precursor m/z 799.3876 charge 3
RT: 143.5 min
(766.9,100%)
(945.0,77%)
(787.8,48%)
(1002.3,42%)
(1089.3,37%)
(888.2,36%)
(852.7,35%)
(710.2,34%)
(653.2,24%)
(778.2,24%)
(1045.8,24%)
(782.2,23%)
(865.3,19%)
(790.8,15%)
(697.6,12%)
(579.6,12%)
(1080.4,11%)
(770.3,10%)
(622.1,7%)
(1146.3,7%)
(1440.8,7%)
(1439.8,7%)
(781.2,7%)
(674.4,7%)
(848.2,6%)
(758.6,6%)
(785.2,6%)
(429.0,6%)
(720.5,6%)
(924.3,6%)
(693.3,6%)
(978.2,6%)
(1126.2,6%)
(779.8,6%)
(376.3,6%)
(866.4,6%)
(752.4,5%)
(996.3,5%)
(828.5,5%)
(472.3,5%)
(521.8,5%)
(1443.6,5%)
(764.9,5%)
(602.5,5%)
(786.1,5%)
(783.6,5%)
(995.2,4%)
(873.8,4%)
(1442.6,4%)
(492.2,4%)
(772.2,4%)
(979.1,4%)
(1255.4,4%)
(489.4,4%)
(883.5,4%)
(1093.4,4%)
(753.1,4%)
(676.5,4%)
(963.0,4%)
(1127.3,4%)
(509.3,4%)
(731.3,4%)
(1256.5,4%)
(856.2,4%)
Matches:
* (+229.16)-RLLEDGEDFNLGDALDSSNS | 0.99
Mods: a TMT 6/10/11-plex tag on the N-terminus; Elemental formula: C97[13C]4H159N26[15N]O40; Calculated monoisotopic mass: 2395.1342 Da; Explained intensity: 37%; Source protein: Keratin, type I cytoskeletal 18 (KRT18, P05783); Location: 382-401; Organism: Homo sapiens; Neutral mass: 2395.141 Da
Ion assignments:
(766.9,100%) = ?
(945.0,77%) = ?
(787.8,48%) = ?
(1002.3,42%) = b16^2
(1089.3,37%) = b18^2
(888.2,36%) = b14^2
(852.7,35%) = b13^2
(710.2,34%) = b10^2
(653.2,24%) = b9^2
(778.2,24%) = ?
(1045.8,24%) = b17^2
(782.2,23%) = ?
(865.3,19%) = y9
(790.8,15%) = ?
(697.6,12%) = ?
(579.6,12%) = b8^2
(1080.4,11%) = b18-18^2 or b18-17^2
(770.3,10%) = ?
(622.1,7%) = ?
(1146.3,7%) = b19^2
(1440.8,7%) = ?
(1439.8,7%) = ?
(781.2,7%) = ?
(674.4,7%) = ?
(848.2,6%) = ?
(758.6,6%) = ?
(785.2,6%) = ?
(429.0,6%) = ?
(720.5,6%) = ?
(924.3,6%) = ?
(693.3,6%) = y7
(978.2,6%) = ?
(1126.2,6%) = ?
(779.8,6%) = ?
(376.3,6%) = ?
(866.4,6%) = y9 M+1
(752.4,5%) = ?
(996.3,5%) = ?
(828.5,5%) = ?
(472.3,5%) = ?
(521.8,5%) = ?
(1443.6,5%) = ?
(764.9,5%) = ?
(602.5,5%) = ?
(786.1,5%) = ?
(783.6,5%) = ?
(995.2,4%) = ?
(873.8,4%) = ?
(1442.6,4%) = ?
(492.2,4%) = y5-17
(772.2,4%) = ?
(979.1,4%) = ?
(1255.4,4%) = ?
(489.4,4%) = ?
(883.5,4%) = ?
(1093.4,4%) = ?
(753.1,4%) = ?
(676.5,4%) = ?
(963.0,4%) = ?
(1127.3,4%) = ?
(509.3,4%) = y5
(731.3,4%) = ?
(1256.5,4%) = ?
(856.2,4%) = ?

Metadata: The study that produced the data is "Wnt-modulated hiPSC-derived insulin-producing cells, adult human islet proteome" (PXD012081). The sample was taken from Homo sapiens. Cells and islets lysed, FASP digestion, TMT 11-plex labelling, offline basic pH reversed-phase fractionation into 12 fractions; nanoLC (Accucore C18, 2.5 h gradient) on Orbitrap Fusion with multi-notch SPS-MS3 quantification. Sample details: run type: fraction series; material: hiPSC-derived pancreatic endocrine cells and adult pancreatic islets (mixed in TMT pool); extract: basic pH reversed-phase peptide fraction. The proteins underwent trypsin digestion. The fragmentation method was CID, and the measurements were made on Orbitrap Fusion. Fragment m/z values are accurate only to about 0.5.